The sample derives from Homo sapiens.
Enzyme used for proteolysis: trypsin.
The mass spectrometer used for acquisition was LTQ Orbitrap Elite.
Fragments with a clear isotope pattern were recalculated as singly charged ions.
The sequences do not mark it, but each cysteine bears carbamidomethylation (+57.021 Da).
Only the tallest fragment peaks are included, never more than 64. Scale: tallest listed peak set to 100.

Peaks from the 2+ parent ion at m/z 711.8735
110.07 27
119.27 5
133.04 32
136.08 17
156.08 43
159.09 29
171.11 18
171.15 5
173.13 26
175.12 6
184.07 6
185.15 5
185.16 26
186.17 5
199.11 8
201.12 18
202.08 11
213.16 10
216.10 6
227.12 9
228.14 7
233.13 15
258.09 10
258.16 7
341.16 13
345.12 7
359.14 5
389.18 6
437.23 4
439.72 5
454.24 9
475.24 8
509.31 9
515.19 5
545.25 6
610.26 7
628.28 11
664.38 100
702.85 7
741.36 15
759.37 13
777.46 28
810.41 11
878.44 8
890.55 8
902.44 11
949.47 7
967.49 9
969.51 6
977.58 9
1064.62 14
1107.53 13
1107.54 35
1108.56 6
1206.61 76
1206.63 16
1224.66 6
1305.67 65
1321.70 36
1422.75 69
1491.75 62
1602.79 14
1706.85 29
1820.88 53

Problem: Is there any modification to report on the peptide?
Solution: No, none to report.

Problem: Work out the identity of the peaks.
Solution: y1 +H (156.08) | y2 +A (227.12) | y3 +N (341.16) | y4 +L (454.24) | y6 +PL (664.38) | y7 +L (777.46) | y8 +L (890.55) | y9 +S (977.58) | y10 +S (1064.62) | y11 +C (1224.66) | y12 +P (1321.70) | b2 +TP (199.11) | b3 +C (359.14) | b7 (759.37) | b9 +PL (969.51) | y11-18 (1206.63) | b5-18 (515.19) | b6-18 (628.28) | b7-18 (741.36) | a2 (171.11) | parent (1422.75) | internal PCS (345.12) | internal PLLNA (509.31) | Imm-H (110.07) | Imm-C(cam) (133.04)

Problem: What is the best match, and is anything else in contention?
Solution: TPCSSLLPLLNAH
Estimated confidence: 0.99